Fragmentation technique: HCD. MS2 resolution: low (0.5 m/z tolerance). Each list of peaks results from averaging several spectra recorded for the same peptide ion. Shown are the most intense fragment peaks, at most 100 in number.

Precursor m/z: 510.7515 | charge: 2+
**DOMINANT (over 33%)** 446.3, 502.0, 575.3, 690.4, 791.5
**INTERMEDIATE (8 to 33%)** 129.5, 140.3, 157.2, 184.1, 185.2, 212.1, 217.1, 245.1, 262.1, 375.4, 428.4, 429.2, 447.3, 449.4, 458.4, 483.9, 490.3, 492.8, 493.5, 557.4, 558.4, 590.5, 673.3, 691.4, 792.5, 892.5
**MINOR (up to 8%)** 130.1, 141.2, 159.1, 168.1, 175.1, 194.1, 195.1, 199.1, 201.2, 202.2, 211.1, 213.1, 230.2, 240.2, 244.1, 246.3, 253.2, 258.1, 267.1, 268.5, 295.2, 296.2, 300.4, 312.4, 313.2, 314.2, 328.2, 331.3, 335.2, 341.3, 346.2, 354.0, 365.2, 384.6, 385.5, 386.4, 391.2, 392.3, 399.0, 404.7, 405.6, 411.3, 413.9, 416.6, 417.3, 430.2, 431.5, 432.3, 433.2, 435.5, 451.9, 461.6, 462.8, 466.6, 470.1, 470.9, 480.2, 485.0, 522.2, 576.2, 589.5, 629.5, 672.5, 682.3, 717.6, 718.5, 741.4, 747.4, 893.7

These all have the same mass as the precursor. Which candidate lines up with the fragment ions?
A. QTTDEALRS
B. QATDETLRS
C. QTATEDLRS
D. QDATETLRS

Answer: A
Per candidate, the matched b and y ions number 10 for A, 7 for B, 8 for C and 8 for D.

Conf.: confident
What each peak is:
202.2: a2
212.1: b2-H2O
230.2: b2
262.1: y2
314.2: b3-NH3
331.3: b3
375.4: y3
446.3: y4 or b4
458.4: b8^2
502.0: parent-H2O^2
575.3: y5 or b5
690.4: y6
691.4: y6 M+1
741.4: b7-H2O
791.5: y7
792.5: y7 M+1
892.5: y8